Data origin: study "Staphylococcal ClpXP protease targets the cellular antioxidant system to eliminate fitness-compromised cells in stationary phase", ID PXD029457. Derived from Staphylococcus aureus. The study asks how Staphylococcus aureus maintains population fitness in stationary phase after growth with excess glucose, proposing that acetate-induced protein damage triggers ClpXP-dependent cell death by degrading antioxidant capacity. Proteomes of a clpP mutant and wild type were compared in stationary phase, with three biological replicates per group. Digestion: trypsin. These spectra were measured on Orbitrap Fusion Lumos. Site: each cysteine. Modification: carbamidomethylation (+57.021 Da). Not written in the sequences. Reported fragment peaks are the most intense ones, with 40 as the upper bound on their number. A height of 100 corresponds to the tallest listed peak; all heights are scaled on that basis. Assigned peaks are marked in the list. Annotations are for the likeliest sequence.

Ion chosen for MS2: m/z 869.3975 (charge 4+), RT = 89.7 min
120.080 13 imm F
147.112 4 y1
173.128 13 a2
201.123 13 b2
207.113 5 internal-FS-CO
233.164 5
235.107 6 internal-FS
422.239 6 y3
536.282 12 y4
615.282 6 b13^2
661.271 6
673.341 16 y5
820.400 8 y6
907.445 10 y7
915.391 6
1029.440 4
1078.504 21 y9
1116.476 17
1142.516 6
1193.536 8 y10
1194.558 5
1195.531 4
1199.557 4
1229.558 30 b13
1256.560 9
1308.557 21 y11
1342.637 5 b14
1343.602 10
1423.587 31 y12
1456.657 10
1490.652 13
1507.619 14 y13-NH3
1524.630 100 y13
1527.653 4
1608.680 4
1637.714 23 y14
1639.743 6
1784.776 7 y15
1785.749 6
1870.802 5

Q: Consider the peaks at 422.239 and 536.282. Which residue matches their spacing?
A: Observed 114.043, residue mass 114.043, matched to asparagine (N).

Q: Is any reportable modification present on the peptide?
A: The answer is no.

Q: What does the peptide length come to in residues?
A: Residue count: 32.

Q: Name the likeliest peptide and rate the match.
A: ISGGGAVYHDTGNLNFSFITDDDGNSFHNFQK
P(correct): 0.99
Alternative assignments: none

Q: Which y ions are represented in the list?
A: y1, y3, y4, y5, y6, y7, y9, y10, y11, y12, y13, y14 and y15.

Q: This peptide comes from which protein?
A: Lipoate--protein ligase 1 (SAV1028, A0A0H3JR16), residues 70 to 101.